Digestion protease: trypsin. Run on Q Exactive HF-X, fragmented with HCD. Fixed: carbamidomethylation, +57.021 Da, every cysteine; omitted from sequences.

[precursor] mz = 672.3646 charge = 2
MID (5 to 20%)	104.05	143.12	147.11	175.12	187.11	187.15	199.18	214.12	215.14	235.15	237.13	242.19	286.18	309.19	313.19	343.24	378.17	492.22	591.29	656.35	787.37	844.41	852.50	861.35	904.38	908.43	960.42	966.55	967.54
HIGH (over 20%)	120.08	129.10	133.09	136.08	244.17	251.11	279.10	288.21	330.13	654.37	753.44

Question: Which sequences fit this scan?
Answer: DYVNVVPPGDIR
Reliability: 0.99

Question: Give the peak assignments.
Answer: 654.37 [y6] | 753.44 [y7] | 288.21 [y2] | 279.10 [b2] | 251.11 [a2] | 136.08 [immonium Y] | 591.29 [b5] | 492.22 [b4] | 966.55 [y9] | 214.12 [internal VN] | 378.17 [b3] | 175.12 [y1] | 313.19 [internal VNV] | 852.50 [y8]

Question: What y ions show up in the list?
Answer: y1, y2, y6, y7, y8 and y9.

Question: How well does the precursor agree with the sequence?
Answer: m/z (calc) = 672.3513; error = +19.7 ppm.